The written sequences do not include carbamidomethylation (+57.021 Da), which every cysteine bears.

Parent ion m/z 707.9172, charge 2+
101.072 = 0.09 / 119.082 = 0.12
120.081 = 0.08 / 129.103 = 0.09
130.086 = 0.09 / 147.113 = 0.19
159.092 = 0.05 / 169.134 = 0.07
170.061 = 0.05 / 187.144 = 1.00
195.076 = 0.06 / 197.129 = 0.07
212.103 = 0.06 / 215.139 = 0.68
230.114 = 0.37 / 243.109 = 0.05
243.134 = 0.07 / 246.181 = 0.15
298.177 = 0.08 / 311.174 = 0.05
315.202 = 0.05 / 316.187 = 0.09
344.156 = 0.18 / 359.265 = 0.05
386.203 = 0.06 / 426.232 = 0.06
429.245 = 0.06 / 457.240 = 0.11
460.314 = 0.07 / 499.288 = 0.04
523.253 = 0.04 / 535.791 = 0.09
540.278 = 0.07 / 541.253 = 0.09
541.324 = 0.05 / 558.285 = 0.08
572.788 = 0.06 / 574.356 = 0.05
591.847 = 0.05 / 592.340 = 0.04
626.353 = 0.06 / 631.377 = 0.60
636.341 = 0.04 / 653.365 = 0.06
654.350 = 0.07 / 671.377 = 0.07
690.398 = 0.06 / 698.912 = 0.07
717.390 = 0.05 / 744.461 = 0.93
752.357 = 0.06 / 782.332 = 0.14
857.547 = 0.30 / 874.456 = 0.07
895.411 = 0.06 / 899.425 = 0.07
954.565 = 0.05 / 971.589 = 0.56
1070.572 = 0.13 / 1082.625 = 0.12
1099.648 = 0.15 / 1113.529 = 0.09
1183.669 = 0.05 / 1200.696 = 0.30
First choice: TLTQNILGNTLVK
Estimated confidence: 99%
Theoretical neutral mass: 1413.8191 Da
Explained intensity: 80%
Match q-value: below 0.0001
Measured neutral mass: 1413.820 Da
Assigned peaks: 101.072 Q immonium, 129.103 y1-H2O, 130.086 y1-NH3, 147.113 y1, 187.144 a2, 197.129 b2-H2O, 212.103 int. TQ-H2O, 215.139 b2, 230.114 int. TQ, 243.109 int. QN, 246.181 y2, 298.177 b3-H2O, 316.187 b3, 344.156 int. TQN, 359.265 y3, 386.203 int. LGNT, 426.232 b4-H2O, 457.240 int. LTQN, 460.314 y4, 540.278 b5-H2O, 541.324 y10-H2O 2+, 558.285 b5, 574.356 y5, 591.847 y11-H2O 2+, 592.340 y11-NH3 2+, 631.377 y6, 653.365 b6-H2O, 654.350 b6-NH3, 671.377 b6, 698.912 prec-H2O 2+, 744.461 y7, 857.547 y8, 954.565 y9-NH3, 971.589 y9, 1082.625 y10-NH3, 1099.648 y10, 1183.669 y11-NH3, 1200.696 y11

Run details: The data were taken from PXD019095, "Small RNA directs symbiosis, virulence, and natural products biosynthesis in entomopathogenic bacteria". The sample was sourced from Photorhabdus laumondii. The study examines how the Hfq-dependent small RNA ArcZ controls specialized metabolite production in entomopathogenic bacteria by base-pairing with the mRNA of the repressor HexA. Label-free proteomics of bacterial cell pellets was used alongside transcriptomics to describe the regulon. Digest: trypsin. Spectra were acquired on Q Exactive.